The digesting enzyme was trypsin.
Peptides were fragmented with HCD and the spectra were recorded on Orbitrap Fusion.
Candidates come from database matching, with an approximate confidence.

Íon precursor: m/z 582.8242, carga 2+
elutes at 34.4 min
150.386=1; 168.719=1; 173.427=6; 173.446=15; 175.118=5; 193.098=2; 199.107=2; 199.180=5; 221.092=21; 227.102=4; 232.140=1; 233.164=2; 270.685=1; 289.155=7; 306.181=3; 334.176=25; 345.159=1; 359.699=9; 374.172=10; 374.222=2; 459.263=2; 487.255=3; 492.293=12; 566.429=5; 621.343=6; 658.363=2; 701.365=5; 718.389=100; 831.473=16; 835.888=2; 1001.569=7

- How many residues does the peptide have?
  10 residues long.

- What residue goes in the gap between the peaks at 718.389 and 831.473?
  For a gap of 113.084, the match is leucine or isoleucine (L/I), with residue mass 113.084.

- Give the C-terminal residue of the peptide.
  Arginine, R.

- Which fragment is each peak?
  y6 = 718.389 | b3 = 334.176 | b2 = 221.092 | y7 = 831.473 | y4 = 492.293 | int(PEF) = 374.172 | y6^2 = 359.699 | y9 = 1001.569 | y5 = 621.343 | y6-NH3 = 701.365 | y1 = 175.118 | int(PE) = 227.102 | int(IPEF) = 487.255 | a3 = 306.181 | int(PE-CO) = 199.107 | a2 = 193.098 | y2 = 232.140

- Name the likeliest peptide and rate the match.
  1. YGIIPEFIGR | 0.99